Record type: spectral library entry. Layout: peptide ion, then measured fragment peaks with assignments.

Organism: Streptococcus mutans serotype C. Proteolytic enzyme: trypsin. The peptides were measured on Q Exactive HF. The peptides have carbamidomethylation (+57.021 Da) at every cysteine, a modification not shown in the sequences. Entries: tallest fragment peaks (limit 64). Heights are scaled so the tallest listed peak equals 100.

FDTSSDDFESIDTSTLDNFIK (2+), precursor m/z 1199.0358
235.1076 = 18 <a2+>
260.1954 = 11 <y2+>
263.1014 = 49 <b2+>
277.1186 = 10 <int(FE)>
346.1381 = 13 <b3-H2O+>
364.1500 = 16 <b3+>
378.1291 = 10 <int(DDF)>
407.2622 = 11 <y3+>
506.1720 = 14
521.3063 = 47 <y4+>
576.1939 = 11
636.3331 = 40 <y5+>
716.0058 = 10
749.4210 = 17 <y6+>
850.4656 = 14 <y7+>
937.4907 = 35 <y8+>
1038.5396 = 54 <y9+>
1153.5706 = 81 <y10+>
1266.6401 = 50 <y11+>
1336.6523 = 13 <y12-NH3+>
1353.6874 = 100 <y12+>
1354.6721 = 44
1464.7157 = 12 <y13-H2O+>
1482.7267 = 56 <y13+>
1629.7815 = 31 <y14+>
1630.7632 = 12
1745.8158 = 12
P(correct): 0.99

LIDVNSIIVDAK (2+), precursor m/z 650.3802
102.0547 = 3
110.0714 = 11
120.0805 = 6
129.1024 = 29 <y1-H2O+>
130.0858 = 9 <y1-NH3+>
136.0753 = 12
147.1121 = 6 <y1+>
159.0923 = 3
169.1341 = 5
175.1188 = 5
187.1073 = 11
193.0969 = 3
197.1277 = 5
199.1802 = 100 <a2+>
201.1235 = 10 <y2-NH3+>
217.1372 = 4
218.1491 = 15 <y2+>
227.1745 = 33 <b2+>
229.1180 = 5 <int(ID)>
233.1308 = 4
272.1241 = 3
303.7031 = 7
315.1664 = 14 <y3-H2O+>
328.1838 = 3 <int(IDV)>
329.1458 = 5 <int(DVN)>
333.1762 = 13 <y3+>
342.2018 = 35 <b3+>
398.1661 = 10
414.2360 = 3 <y4-H2O+>
416.1785 = 10 <int(DVNS)>
428.2488 = 5 <int(NSII)>
432.2450 = 19 <y4+>
511.2503 = 14
529.2601 = 10
545.3284 = 19 <y5+>
594.3438 = 3
642.3412 = 11 <b6+>
658.4093 = 5 <y6+>
666.3692 = 4
675.3776 = 3
745.4402 = 13 <y7+>
842.4588 = 3 <y8-NH3+>
859.4875 = 26 <y8+>
958.5486 = 16 <y9+>
959.5270 = 4
1073.5812 = 46 <y10+>
P(correct): 0.99